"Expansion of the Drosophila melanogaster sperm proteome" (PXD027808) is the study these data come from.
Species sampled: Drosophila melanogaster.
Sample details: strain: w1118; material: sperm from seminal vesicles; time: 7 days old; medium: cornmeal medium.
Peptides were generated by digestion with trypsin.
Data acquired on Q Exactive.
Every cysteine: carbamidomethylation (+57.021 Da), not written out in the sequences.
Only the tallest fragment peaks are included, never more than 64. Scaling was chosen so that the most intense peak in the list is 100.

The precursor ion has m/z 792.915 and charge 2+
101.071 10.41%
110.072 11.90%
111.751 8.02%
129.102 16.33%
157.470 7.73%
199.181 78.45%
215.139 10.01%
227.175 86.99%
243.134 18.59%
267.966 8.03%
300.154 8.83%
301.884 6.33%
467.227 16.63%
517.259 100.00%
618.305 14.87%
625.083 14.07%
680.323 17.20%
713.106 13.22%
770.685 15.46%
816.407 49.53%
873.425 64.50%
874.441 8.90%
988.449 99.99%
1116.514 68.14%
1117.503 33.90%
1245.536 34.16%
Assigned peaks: 517.26 y5; 618.31 y6; 816.41 y8; 873.43 y9; 988.45 y10; 1116.51 y12; 1245.54 y13; 227.18 b2; 129.10 y1-H2O; 199.18 a2; 215.14 int LE-CO; 243.13 int LE; 300.15 int LEG
Possible identities:
1) LILEGAN(deam)GPTTPSGEK (almost certain, 99%)
Modified residues: deamidation on N7
Matched intensity: 79%
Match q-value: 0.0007
Source protein: Glutamate dehydrogenase (bb8, Q9VCN3)
Organism: Drosophila melanogaster